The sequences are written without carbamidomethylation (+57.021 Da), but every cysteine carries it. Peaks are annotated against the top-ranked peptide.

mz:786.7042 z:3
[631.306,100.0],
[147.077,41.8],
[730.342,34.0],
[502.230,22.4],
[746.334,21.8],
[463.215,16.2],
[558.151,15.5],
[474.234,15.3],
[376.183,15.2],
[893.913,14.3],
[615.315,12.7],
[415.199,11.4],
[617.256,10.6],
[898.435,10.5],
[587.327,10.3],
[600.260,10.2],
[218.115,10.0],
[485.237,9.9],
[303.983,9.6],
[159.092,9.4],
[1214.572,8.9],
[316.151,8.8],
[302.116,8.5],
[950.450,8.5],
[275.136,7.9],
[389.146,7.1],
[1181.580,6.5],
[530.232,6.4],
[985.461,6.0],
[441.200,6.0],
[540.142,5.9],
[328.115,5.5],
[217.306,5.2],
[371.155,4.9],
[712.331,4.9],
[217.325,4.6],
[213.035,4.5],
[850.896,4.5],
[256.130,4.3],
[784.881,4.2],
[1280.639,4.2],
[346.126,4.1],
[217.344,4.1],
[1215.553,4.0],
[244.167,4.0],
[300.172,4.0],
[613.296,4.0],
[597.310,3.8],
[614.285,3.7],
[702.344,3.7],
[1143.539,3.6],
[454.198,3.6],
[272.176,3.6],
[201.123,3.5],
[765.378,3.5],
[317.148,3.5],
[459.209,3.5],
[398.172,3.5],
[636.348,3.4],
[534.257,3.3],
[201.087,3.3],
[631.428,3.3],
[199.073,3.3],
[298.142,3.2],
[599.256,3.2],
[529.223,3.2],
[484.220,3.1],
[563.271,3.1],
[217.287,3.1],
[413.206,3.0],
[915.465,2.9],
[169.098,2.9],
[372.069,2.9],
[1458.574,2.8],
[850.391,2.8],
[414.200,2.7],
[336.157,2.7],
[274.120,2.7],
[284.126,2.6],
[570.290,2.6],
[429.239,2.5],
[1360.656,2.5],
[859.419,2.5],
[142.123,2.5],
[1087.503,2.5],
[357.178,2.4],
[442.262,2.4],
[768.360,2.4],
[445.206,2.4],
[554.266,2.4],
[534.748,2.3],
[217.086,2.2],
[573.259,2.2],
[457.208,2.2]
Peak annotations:
893.913  y16++
950.450  y17++
1181.580  y11
441.200  b4-H2O
328.115  b3-H2O
850.896  y15++ 13C
784.881  y14++
1280.639  y12
346.126  b3
244.167  y2
765.378  y7
459.209  b4
636.348  y6
199.073  b2-H2O
850.391  y15++
442.262  y4
217.086  b2
Best candidate: ESELLSMCQVDSTLEGHPTPK - fairly confident, 90%
PTMs: only the fixed ones; Elemental formula: C98H160N26O37S2; Calculated monoisotopic mass: 2357.0879 Da; Mass error: +1.2 ppm; Share of listed intensity explained: 12%; Source protein: Transketolase (tkta, E7F8S4); Organism: Danio rerio; Measured neutral mass: 2357.091 Da

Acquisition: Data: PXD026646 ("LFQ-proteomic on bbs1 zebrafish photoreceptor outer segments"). Source organism: Danio rerio. Study of the role of Bbs1/BBSome in zebrafish photoreceptor outer segment protein composition. Outer segments were mechanically isolated and sucrose-gradient enriched from adult (5 month) zygotic bbs1 mutants and wild-type sibling controls (4 pooled samples each) and analysed by label-free quantitative proteomics. Recorded for this sample: material: photoreceptor outer segments (retina); genotype: bbs1 knockout; time: adult, 5 months; extract: sucrose gradient enriched outer segments. Peptides were produced with trypsin as the protease. Precursors were fragmented using HCD; instrument: Q Exactive HF.